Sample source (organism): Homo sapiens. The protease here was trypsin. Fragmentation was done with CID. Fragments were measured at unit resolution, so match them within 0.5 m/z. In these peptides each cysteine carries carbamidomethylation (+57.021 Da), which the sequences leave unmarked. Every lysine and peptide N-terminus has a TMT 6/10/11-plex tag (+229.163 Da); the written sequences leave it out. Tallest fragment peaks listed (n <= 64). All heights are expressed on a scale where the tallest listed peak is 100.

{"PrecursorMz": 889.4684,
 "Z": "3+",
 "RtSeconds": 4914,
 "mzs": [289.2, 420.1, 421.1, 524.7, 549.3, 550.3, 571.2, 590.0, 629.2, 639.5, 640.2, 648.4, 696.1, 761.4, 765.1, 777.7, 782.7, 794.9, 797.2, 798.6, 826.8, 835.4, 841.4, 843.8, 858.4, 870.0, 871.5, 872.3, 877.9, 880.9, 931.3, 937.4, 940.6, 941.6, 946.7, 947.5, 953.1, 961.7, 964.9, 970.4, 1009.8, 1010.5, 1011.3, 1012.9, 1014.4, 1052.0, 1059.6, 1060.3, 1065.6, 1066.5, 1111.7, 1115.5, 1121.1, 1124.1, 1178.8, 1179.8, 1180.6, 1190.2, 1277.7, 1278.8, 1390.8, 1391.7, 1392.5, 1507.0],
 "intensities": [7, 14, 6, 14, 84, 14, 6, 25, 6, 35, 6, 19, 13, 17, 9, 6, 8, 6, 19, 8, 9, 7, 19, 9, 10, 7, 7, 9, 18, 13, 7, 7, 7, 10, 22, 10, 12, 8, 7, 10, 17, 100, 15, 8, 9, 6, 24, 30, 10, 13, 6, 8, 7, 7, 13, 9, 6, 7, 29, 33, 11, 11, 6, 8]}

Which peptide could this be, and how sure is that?
DILTYTELVLDSQGQLVEMNR
P(correct): 99%

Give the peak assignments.
289.2 y(2), 420.1 y(3), 549.3 y(4), 648.4 y(5), 761.4 y(6), 946.7 y(8), 571.2 b(3), 835.4 b(5), 1065.6 b(7), 1178.8 b(8), 590.0 b(8)++, 1277.7 b(9), 1390.8 b(10), 696.1 b(10)++, 797.2 b(12)++, 1010.5 b(16)++, 1059.6 b(17)++, 1124.1 b(18)++, 871.5 y(7)-H2O, 550.3 y(4) M+1, 947.5 y(8) M+1, 1179.8 b(8) M+1, 1391.7 b(10) M+1